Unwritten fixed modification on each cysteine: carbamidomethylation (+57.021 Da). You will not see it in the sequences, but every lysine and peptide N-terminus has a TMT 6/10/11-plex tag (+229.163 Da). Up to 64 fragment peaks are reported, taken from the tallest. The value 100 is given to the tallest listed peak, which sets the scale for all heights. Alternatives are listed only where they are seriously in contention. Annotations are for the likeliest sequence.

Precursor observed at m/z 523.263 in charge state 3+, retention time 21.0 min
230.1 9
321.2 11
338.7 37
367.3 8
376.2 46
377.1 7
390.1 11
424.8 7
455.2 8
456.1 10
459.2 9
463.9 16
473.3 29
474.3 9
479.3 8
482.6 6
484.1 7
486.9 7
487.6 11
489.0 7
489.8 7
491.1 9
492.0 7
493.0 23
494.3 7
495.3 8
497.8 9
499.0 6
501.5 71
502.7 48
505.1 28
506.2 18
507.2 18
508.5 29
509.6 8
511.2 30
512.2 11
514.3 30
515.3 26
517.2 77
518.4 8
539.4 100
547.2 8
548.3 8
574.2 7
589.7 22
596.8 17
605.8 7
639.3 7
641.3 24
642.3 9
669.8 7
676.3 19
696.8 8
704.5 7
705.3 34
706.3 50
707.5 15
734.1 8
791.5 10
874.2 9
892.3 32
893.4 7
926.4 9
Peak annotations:
y3²⁺: 338.7
y1: 376.2
y1+i: 377.1
b1: 390.1
a2: 459.2
y6²⁺: 497.8
precursor-H2O³⁺: 517.2
y2: 539.4
b3: 574.2
y8²⁺: 589.7
b8²⁺: 596.8
y3: 676.3
b4: 734.1
b6: 892.3
b6+i: 893.4
Likeliest peptide: CPSCGTHYK
Assignment confidence: 0.99
Chemical formula: C61[13C]8H108N16[15N]2O19S2
Monoisotopic mass: 1566.7689 Da
Intensity explained: 35%
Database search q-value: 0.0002
Measured neutral mass: 1566.767 Da
Stretches of unproven order: P2-S3, G5-T6

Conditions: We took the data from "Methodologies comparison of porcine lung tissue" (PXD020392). Derived from Sus scrofa domesticus. The sample: material: lung tissue; tmt mix: control and hydrogen sulfide inhalation lung samples; fraction: fraction 4. Digestion enzyme: trypsin. Acquired on Orbitrap Fusion Lumos with CID. Fragments were measured at unit resolution, so match them within 0.5 m/z.